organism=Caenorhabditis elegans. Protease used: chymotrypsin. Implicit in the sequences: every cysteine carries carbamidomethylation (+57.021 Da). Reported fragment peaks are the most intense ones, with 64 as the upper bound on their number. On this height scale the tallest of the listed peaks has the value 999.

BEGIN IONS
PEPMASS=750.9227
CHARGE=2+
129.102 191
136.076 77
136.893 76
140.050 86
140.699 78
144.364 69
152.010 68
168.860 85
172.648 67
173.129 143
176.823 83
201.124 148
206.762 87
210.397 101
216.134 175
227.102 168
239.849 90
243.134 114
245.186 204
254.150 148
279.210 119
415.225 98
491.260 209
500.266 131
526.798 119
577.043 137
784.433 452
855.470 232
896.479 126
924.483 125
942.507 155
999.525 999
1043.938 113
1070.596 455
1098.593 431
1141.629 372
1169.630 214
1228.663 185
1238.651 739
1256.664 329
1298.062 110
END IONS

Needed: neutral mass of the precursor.
(m/z − 1.00728) × 2 = 1499.831 Da.

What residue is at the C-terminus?
Leucine or isoleucine (L/I).

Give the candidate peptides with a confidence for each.
VRTALQDASGVASLL
How sure: 99%

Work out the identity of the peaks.
b10 (999.525), b13-18 (1238.651), a11 (1070.596), b7 (784.433), b11 (1098.593), a12 (1141.629), b13 (1256.664), b8 (855.470), b12 (1169.630), b10-18(2+) (491.260), y2 (245.186), a13 (1228.663), b9 (942.507), int SL (201.124), int SL-28 (173.129), b10(2+) (500.266), b9-18 (924.483)

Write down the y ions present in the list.
y2.

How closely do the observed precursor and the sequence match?
The deviation from the calculated m/z of 750.9227 is +0.1 ppm.

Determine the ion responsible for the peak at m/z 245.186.
Peak at m/z 245.186, assigned y2: the last 2 residues (LL), charge 1+.